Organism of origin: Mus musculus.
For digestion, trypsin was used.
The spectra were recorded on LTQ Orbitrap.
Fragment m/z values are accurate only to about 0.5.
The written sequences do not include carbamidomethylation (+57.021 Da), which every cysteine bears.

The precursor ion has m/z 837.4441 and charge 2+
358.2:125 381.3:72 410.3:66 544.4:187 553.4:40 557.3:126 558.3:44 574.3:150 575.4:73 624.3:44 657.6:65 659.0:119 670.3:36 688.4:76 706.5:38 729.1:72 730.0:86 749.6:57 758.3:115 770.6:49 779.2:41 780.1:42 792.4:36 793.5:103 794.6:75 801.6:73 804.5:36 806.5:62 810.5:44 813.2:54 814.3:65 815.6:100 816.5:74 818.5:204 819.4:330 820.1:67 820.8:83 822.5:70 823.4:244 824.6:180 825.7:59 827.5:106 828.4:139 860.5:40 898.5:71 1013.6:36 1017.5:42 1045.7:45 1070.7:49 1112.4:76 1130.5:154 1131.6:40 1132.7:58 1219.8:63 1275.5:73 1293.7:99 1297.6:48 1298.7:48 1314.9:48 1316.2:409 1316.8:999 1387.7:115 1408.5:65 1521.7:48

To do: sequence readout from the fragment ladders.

The precursor is at m/z 837.4441, its charge is 2+, and its neutral mass is 1672.874 Da.

y series, C-terminal residue first, counted from water plus a proton (19.018):
y 381.3: +362.3 = a gap, left open
y 544.4: +163.1 = Y
y 657.6: +113.2 = L/I
y 770.6: +113.0 = L/I
y 898.5: +127.9 = K/Q
y 1045.7: +147.2 = F
y 1132.7: +87.0 = S
y 1219.8: +87.1 = S
y 1316.8: +97.0 = P
y 1387.7: +70.9 = A
Subtracting the last y ion from MH+: 286.2 = a gap, left open

b fragments, read from the N-terminus, starting with one proton (1.007):
b 358.2: +357.2 = a gap, left open
b 1017.5: +659.3 = a gap, left open
b 1130.5: +113.0 = L/I
b 1293.7: +163.2 = Y
b 1521.7: +228.0 = perhaps D + L/I, or E + V, or M + P, or N + N (order unknown)
Last b ion to MH+ minus water: 134.2 = a gap, left open

So far the sequence reads [286.2]APSSF(K/Q)LLY[228.0][134.2], with masses in place of the unread parts. L = Leu or Ile.

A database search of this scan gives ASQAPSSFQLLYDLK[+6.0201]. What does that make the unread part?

ASQ weighs 286.128, for the gap of 286.2.
DL weighs 228.111, for the gap of 228.0.
K[+6.0201] weighs 134.115, for the gap of 134.2.
Whole peptide: calculated 1672.877 Da, measured 1672.874.

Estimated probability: 99%
Identified fragments: 358.2 b4+, 381.3 y3+, 544.4 y4+, 657.6 y5+, 659.0 y11++, 758.3 b8-H2O+ or y13++, 770.6 y6+, 828.4 precursor-H2O++, 898.5 y7+, 1017.5 b10+, 1045.7 y8+, 1130.5 b11+, 1131.6 b11+ 13C, 1132.7 y9+, 1219.8 y10+, 1293.7 b12+, 1298.7 y11-H2O+, 1316.8 y11+, 1387.7 y12+, 1521.7 b14+